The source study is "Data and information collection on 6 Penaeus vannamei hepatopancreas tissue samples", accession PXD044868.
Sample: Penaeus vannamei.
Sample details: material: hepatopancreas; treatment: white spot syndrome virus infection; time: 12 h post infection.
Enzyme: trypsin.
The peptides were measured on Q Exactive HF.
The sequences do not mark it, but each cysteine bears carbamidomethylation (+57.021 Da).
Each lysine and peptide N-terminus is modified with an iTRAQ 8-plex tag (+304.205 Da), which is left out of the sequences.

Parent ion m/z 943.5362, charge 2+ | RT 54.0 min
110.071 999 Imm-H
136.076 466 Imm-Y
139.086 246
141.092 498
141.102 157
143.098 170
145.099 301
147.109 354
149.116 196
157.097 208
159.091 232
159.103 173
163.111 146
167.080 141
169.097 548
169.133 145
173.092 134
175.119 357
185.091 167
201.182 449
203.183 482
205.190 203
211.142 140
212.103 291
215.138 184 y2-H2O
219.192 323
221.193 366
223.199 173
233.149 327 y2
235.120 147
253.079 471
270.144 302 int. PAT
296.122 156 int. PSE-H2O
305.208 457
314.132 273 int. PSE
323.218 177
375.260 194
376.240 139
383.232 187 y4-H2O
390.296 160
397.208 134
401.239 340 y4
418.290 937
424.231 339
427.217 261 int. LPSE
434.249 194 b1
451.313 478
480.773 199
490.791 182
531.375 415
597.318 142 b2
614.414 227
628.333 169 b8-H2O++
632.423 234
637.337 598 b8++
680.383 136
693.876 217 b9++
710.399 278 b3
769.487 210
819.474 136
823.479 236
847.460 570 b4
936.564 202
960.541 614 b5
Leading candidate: EYLHLPSEIVPATL
Reliability: firm
Formula: C81[13C]7H140N19[15N]O25; Monoisotopic mass: 1885.0504 Da; Precursor mass error: +4.0 ppm; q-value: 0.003; Neutral mass: 1885.058 Da; Specificity: one end was not made by the enzyme